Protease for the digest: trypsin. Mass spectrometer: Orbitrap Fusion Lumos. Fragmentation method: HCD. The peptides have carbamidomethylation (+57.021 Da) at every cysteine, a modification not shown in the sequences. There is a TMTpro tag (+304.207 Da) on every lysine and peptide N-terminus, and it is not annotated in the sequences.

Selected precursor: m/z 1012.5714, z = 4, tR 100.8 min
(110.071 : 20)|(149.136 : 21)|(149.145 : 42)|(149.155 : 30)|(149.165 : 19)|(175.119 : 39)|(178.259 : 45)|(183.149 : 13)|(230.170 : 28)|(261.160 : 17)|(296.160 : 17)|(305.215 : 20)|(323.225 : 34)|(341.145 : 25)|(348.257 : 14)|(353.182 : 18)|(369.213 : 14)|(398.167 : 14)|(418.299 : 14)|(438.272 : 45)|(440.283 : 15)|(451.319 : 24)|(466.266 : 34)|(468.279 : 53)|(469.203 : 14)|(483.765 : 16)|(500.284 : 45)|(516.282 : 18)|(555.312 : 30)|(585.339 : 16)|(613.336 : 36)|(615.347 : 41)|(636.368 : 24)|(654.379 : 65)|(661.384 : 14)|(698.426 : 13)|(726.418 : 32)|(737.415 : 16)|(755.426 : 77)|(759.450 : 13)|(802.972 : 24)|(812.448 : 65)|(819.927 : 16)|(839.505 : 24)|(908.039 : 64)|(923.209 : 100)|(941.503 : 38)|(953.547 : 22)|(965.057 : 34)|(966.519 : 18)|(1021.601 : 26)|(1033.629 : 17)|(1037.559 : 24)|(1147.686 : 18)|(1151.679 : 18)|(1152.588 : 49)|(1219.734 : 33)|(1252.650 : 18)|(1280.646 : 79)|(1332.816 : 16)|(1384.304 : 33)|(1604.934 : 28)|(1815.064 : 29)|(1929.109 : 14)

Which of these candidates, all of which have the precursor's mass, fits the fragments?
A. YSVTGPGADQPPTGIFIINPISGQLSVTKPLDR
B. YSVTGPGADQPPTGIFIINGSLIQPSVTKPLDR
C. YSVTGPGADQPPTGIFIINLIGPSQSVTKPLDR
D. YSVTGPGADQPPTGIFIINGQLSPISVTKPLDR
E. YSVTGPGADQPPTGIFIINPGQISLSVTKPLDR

The answer is A, YSVTGPGADQPPTGIFIINPISGQLSVTKPLDR. The number of matched b and y ions is 25 for A, 21 for B, 21 for C, 22 for D and 22 for E.

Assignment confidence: 0.99
Peak labels: 923.209 [y23(3+)]; 1280.646 [b10]; 755.426 [b4]; 812.448 [b5]; 654.379 [b3]; 908.039 [y14(2+)]; 468.279 [b1]; 1152.588 [b9]; 500.284 [y4]; 438.272 [int IINP]; 175.119 [y1]; 613.336 [int PPTGIF]; 466.266 [int PPTGI]; 965.057 [y15(2+)]; 1219.734 [y8]; 1384.304 [y23(2+)]; 555.312 [b2]; 1815.064 [y14]; 1604.934 [y12]; 1021.601 [y16(2+)]; 341.145 [int DQP]; 802.972 [y12(2+)]; 636.368 [b3-H2O]; 1037.559 [b8]; 305.215 [intact tag]; 353.182 [int PPTG]; 516.282 [int PTGIF]; 966.519 [b7]; 1252.650 [a10]; 1151.679 [y18(2+)]; 1033.629 [y6]; 296.160 [int PPT]; 261.160 [int IF]; 737.415 [b4-H2O]; 1332.816 [y9]; 440.283 [a1]; 469.203 [int PGADQ]; 369.213 [int PTGI]; 1929.109 [y15]; 759.450 [y11(2+)]